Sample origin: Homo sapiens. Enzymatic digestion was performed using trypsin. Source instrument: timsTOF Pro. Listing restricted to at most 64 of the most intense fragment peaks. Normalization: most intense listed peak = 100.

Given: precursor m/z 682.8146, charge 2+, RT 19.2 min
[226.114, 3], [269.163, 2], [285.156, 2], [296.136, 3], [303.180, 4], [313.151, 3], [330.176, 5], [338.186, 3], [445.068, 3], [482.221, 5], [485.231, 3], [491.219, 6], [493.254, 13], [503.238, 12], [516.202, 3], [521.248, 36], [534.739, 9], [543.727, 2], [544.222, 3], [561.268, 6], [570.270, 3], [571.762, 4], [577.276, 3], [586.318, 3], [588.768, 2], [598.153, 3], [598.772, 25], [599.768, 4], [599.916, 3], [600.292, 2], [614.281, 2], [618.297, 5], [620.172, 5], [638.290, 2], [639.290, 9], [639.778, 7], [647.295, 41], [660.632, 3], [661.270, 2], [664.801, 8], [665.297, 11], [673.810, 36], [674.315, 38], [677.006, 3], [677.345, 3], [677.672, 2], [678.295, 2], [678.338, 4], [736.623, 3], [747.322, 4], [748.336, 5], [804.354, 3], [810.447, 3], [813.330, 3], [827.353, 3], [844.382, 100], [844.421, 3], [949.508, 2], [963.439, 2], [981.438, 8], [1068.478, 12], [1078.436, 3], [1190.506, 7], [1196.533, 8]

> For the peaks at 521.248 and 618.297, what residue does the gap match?
Taking the difference yields 97.049, in agreement with proline (P), residue mass 97.053.

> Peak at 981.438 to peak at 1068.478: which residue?
Gap of 87.040 observed, consistent with residue mass 87.032 for serine (S).

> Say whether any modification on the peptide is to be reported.
No, none to report.

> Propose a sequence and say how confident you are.
APGASHPGEEEGAR
Confidence in the match: almost certain

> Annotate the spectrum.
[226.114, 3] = b_3+, [269.163, 2] = unknown, [285.156, 2] = unknown, [296.136, 3] = int. ASH, [303.180, 4] = y_3+, [313.151, 3] = int. PGAS, [330.176, 5] = unknown, [338.186, 3] = unknown, [445.068, 3] = unknown, [482.221, 5] = y_9-H2O++, [485.231, 3] = unknown, [491.219, 6] = y_9++, [493.254, 13] = a_6+, [503.238, 12] = b_6-H2O+, [516.202, 3] = unknown, [521.248, 36] = b_6+, [534.739, 9] = y_10++, [543.727, 2] = unknown, [544.222, 3] = unknown, [561.268, 6] = y_5+, [570.270, 3] = unknown, [571.762, 4] = unknown, [577.276, 3] = unknown, [586.318, 3] = unknown, [588.768, 2] = unknown, [598.153, 3] = unknown, [598.772, 25] = y_12++, [599.768, 4] = unknown, [599.916, 3] = unknown, [600.292, 2] = b_7-H2O+, [614.281, 2] = unknown, [618.297, 5] = b_7+, [620.172, 5] = unknown, [638.290, 2] = y_13-H2O++, [639.290, 9] = unknown, [639.778, 7] = unknown, [647.295, 41] = y_13++, [660.632, 3] = unknown, [661.270, 2] = unknown, [664.801, 8] = unknown, [665.297, 11] = unknown, [673.810, 36] = parent-H2O++, [674.315, 38] = parent-H2O++ iso1, [677.006, 3] = unknown, [677.345, 3] = unknown, [677.672, 2] = unknown, [678.295, 2] = unknown, [678.338, 4] = unknown, [736.623, 3] = unknown, [747.322, 4] = y_7+, [748.336, 5] = unknown, [804.354, 3] = b_9+, [810.447, 3] = unknown, [813.330, 3] = unknown, [827.353, 3] = y_8-NH3+, [844.382, 100] = y_8+, [844.421, 3] = unknown, [949.508, 2] = unknown, [963.439, 2] = y_9-H2O+, [981.438, 8] = y_9+, [1068.478, 12] = y_10+, [1078.436, 3] = unknown, [1190.506, 7] = b_13+, [1196.533, 8] = y_12+

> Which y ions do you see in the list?
y3, y5, y7, y8, y9, y10, y12 and y13.